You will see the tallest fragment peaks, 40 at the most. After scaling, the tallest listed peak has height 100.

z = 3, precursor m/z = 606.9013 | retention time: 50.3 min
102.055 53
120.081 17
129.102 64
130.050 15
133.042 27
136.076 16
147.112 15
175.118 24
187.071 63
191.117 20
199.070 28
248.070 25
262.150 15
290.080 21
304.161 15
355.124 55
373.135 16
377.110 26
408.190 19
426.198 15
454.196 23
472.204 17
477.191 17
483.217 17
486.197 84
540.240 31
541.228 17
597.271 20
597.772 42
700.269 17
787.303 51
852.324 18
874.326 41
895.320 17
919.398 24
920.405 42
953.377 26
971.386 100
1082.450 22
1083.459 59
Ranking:
#1 EGGEVSC[+57.0215]EPSSC[+57.0215]GPHET (99%)
Modifications: carbamidomethylation on C7 and carbamidomethylation on C12
Elemental formula: C70H107N21O32S2
Theoretical neutral mass: 1817.6832 Da
Explained intensity: 59%
Protein's organism: Homo sapiens
Observed mass: 1817.682 Da
Matched peaks:
  102.055 a(1)
  133.042 immonium C(cam)
  187.071 b(2)
  248.070 internal SC[+57.0215]
  290.080 internal C[+57.0215]E
  355.124 b(4)-H2O
  373.135 b(4)
  377.110 internal SC[+57.0215]E
  454.196 b(5)-H2O
  472.204 b(5)
  477.191 y(9)-H2O^2+
  483.217 y(4)
  486.197 y(9)^2+
  540.240 y(5)
  541.228 b(6)-H2O
  700.269 y(6)
  787.303 y(7)
  874.326 y(8)
  953.377 y(9)-H2O
  971.386 y(9)

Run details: Organism(s): Homo sapiens. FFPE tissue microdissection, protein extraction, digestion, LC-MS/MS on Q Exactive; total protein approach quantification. Sample details: material: colorectal tissue, microdissected cells (FFPE); clinical group: normal mucosa. MS2 fragmentation method: HCD.